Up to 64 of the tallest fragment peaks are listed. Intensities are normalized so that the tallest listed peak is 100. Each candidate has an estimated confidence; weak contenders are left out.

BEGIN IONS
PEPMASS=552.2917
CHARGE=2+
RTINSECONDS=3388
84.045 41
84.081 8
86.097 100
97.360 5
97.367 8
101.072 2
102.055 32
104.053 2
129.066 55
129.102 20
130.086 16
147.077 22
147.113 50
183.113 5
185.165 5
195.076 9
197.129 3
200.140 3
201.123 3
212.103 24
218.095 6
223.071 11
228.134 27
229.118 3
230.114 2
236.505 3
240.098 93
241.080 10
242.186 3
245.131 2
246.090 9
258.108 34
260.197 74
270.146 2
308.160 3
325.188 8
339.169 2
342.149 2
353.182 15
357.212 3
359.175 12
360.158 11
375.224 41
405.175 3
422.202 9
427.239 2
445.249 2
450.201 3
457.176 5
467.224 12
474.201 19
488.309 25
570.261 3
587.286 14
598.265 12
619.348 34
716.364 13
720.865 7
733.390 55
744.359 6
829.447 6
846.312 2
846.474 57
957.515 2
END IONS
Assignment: EQLNMLDIK (99%)
Molecular formula: C47H82N12O16S; Bonds covered: 7 of 8; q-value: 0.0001; From protein: Fructose-1,6-bisphosphatase (Pden_1876, A1B377); Measured neutral mass: 1102.569 Da
Fragment matches:
147.113 y1
260.197 y2
375.224 y3
488.309 y4
619.348 y5
733.390 y6
846.474 y7
258.108 b2
129.102 y1-H2O
130.086 y1-NH3
242.186 y2-H2O
357.212 y3-H2O
716.364 y6-NH3
829.447 y7-NH3
957.515 y8-NH3
240.098 b2-H2O
241.080 b2-NH3
353.182 b3-H2O
467.224 b4-H2O
598.265 b5-H2O
102.055 a1
230.114 a2
200.140 int LN-CO
201.123 int LD-CO
218.095 int NM-CO
228.134 int LN
229.118 int LD
245.131 int ML
246.090 int NM
359.175 int LNM
360.158 int MLD
474.201 int NMLD
84.045 immonium E-H2O
84.081 immonium K-NH3
86.097 immonium L/I
101.072 immonium Q
104.053 immonium M

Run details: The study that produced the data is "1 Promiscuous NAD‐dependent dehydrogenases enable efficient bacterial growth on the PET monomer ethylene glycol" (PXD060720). Material from Paracoccus denitrificans SD1 was analysed. The sample: material: cells. The digestion used trypsin. Fragmentation was carried out by HCD, with Orbitrap Exploris 480 as the instrument.